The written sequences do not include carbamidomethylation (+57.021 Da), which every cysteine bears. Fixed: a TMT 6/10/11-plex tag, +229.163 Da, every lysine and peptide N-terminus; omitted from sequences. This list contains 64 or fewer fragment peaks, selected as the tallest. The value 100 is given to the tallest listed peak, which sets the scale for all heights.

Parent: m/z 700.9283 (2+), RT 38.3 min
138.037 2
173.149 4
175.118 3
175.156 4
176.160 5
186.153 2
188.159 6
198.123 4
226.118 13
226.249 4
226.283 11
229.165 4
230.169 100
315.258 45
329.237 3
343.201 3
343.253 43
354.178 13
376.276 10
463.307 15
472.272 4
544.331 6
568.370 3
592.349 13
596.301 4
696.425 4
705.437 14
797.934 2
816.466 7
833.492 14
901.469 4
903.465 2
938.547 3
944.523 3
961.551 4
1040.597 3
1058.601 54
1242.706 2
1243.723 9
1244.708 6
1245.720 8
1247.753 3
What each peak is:
  376.28 y1 +K
  463.31 y2 +S
  592.35 y3 +E
  705.44 y4 +L
  833.49 y5 +Q
  961.55 y6 +Q
  1058.60 y7 +P
  343.25 b1 +I
  568.37 b3 +PQ
  696.43 b4 +Q
  938.55 b6 +LE
  816.47 y5-NH3
  944.52 y6-NH3
  472.27 y6-H2O 2+
  1040.60 y7-H2O
  315.26 a1
  198.12 internal-PQ-CO
  226.12 internal-PQ
  354.18 internal-PQQ
  596.30 internal-PQQLE
  230.17 intact tag
Ranking:
- IPQQLESK: 99%
Error: -1.4 ppm
Matched intensity: 80%
Bonds covered: 7 of 7
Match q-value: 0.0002
From protein: Eukaryotic translation initiation factor 5B (EIF5B, O60841)
Observed mass: 1399.842 Da
Stretches of unproven order: none

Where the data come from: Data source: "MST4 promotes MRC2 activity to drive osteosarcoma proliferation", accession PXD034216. The biological material was derived from Homo sapiens. The sample: strain: SaOS-2; material: osteosarcoma cells; tmt mix: MST4 overexpression and empty vector control, three replicates each. The protease here was trypsin. Data were collected with HCD fragmentation on Orbitrap Fusion.